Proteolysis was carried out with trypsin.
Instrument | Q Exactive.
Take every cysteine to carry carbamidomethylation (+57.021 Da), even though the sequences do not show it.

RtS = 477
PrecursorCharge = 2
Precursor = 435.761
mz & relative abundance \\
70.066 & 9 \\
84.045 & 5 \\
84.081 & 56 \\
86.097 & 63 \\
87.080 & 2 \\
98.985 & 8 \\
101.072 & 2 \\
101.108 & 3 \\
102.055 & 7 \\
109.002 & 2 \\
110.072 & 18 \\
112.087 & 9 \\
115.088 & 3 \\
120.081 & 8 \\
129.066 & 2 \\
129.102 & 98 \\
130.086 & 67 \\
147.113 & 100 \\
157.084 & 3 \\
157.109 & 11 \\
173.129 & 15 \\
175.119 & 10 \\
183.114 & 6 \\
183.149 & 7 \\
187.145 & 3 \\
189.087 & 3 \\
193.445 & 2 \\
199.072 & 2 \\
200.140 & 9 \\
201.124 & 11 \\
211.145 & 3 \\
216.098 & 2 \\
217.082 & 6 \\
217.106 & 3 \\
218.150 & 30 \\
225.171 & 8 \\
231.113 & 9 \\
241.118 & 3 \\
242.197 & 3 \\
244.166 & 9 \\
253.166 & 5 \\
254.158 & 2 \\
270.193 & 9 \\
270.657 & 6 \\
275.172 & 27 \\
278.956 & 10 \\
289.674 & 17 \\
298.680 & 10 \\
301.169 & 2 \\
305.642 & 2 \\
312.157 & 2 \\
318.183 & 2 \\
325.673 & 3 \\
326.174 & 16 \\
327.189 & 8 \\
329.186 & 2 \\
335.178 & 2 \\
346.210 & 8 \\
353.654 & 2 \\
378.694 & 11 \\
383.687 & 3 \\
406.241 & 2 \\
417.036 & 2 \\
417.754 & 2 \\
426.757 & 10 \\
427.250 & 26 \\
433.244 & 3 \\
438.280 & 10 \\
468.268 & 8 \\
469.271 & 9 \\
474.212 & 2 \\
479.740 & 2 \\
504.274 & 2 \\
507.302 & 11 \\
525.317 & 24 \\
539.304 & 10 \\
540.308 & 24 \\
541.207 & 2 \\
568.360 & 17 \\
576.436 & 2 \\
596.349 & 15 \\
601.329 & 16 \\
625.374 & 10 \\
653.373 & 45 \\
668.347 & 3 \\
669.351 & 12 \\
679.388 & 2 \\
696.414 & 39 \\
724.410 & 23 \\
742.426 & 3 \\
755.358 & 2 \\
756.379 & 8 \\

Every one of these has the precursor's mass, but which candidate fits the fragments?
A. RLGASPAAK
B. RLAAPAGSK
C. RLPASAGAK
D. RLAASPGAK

C - RLPASAGAK.

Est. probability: 0.99
Fragment annotation:
immonium P 70.07
immonium K-NH3 84.08
immonium L/I 86.10
internal AG-CO 101.07
immonium K 101.11
immonium R-NH3 112.09
internal AG 129.07
y1-H2O 129.10
y1-NH3 130.09
y1 147.11
internal LP-CO 183.15
y2-H2O 200.14
y2-NH3 201.12
internal LP 211.15
internal SAG 216.10
y2 218.15
a2 242.20
b2-NH3 253.17
b5-H2O++ 254.16
b2 270.19
y3 275.17
b6-H2O++ 289.67
b6++ 298.68
y7++ 301.17
b7-H2O++ 318.18
b7++ 327.19
y4-NH3 329.19
y4 346.21
precursor-H2O++ 426.76
precursor-NH3++ 427.25
y5 433.24
b4 438.28
y6 504.27
b5-H2O 507.30
b5 525.32
a6 568.36
b6 596.35
y7 601.33
a7 625.37
b7 653.37
y8-H2O 696.41
b8 724.41